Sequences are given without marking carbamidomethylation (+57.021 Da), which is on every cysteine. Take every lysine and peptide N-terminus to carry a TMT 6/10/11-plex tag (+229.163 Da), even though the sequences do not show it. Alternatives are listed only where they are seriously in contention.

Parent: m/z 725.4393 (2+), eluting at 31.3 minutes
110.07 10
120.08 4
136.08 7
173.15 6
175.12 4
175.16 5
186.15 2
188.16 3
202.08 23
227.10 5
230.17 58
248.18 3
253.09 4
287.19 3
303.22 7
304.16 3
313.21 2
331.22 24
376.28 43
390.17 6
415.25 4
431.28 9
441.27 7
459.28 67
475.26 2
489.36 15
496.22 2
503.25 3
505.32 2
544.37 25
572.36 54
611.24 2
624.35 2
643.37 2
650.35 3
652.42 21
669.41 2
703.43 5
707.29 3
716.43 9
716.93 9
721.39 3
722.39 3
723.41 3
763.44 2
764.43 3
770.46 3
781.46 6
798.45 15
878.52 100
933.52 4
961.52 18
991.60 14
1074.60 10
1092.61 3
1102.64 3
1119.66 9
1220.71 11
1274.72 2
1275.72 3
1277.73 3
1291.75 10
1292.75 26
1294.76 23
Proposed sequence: TQLPEYIK - 0.99
Mods: only the fixed ones | Monoisotopic mass: 1448.8645 Da | Protein: DUF748 domain-containing protein (EU348_19710, A0A411DSH8) | Residues: 32-39 | Measured neutral mass: 1448.864 Da | Order not shown by the fragments: none
Peaks accounted for:
* 878.52 = y5
* 459.28 = b2
* 230.17 = whole tag
* 572.36 = b3
* 376.28 = y1
* 544.37 = a3
* 331.22 = b1
* 652.42 = y3
* 961.52 = b6
* 798.45 = b5
* 489.36 = y2
* 991.60 = y6
* 1074.60 = b7
* 431.28 = a2
* 716.93 = prec-17^2+
* 716.43 = prec-18^2+
* 1119.66 = y7
* 136.08 = Y immonium
* 303.22 = a1
* 441.27 = b2-18
* 781.46 = y4
* 390.17 = int(PEY)
* 227.10 = int(PE)
* 933.52 = a6
* 770.46 = a5
* 1102.64 = y7-17
* 764.43 = y4-17
* 503.25 = int(LPEY)
* 669.41 = b4

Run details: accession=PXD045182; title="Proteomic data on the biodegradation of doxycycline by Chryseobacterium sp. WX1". The sample under study is from Chryseobacterium sp. P567. Experimental condition: strain: WX1; material: cells; time: 24 h; medium: doxycycline degradation medium. The peptides come from proteins digested with trypsin. Note that the data were acquired on Orbitrap Exploris 480 with HCD fragmentation.